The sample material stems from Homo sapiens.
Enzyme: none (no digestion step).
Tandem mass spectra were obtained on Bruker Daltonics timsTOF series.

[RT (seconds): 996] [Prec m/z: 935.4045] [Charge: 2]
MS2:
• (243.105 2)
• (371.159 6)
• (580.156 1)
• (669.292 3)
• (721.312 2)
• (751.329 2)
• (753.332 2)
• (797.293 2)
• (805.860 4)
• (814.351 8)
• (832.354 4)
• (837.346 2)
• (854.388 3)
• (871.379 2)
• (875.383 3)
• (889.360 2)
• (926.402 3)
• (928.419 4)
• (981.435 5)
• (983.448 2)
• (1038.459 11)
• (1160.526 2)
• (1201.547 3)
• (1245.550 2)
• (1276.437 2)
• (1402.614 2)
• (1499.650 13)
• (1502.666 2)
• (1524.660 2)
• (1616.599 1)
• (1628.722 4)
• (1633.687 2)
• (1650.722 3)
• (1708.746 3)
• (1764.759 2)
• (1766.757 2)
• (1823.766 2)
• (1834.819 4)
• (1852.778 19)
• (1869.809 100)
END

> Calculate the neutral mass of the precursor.
A neutral mass of 1868.794 Da follows from (m/z − 1.00728) × 2.

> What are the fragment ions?
y8 753.332, y10 981.435, y11 1038.459, y12 1201.547, y14 1402.614, y15 1499.650, y16²⁺ 814.351, b2 243.105, b3 371.159, b6 669.292, b7 832.354, b8 889.360, b11 1245.550, b15 1650.722, b16²⁺ 854.388, b17 1764.759, y16-NH3²⁺ 805.860, b8-H2O 871.379, b15-NH3 1633.687, parent-H2O²⁺ 926.402, parent 1869.809

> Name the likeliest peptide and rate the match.
NQQPSNYGPMKSGNFGGS
Confidence: very high